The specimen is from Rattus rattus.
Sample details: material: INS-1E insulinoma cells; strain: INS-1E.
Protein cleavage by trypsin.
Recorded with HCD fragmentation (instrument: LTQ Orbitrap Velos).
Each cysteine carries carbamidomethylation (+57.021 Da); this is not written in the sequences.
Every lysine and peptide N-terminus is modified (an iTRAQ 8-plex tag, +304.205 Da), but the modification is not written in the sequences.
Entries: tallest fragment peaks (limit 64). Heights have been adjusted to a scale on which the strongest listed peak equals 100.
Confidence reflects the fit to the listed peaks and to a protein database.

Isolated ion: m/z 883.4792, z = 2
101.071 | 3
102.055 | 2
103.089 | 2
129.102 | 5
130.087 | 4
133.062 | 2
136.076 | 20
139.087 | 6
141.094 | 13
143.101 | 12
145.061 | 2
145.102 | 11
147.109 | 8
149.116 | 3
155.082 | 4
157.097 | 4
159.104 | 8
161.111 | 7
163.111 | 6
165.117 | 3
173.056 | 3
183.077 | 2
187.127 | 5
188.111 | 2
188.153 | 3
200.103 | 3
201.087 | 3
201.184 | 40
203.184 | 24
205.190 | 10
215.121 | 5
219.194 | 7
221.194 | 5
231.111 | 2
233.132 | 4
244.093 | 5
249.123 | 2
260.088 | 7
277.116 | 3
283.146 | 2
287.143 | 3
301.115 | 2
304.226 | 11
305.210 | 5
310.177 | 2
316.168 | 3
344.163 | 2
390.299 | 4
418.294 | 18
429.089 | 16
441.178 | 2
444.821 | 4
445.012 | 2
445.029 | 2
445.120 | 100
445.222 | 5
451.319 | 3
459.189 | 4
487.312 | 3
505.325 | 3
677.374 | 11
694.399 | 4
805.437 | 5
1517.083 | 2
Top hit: LSGDQAEFYK (90%)
Modifications: only the fixed ones; Calculated mass: 1764.9508 Da; Precursor mass error: -3.9 ppm; Matched intensity: 16%; Order taken from the database: G3-D4, A6-Y9
Peak labels:
- 451.32: y1
- 418.29: b1
- 505.33: b2
- 677.37: b4
- 805.44: b5
- 487.31: b2-H2O
- 390.30: a1
- 101.07: Q immonium
- 102.06: E immonium
- 136.08: Y immonium
- 305.21: tag ion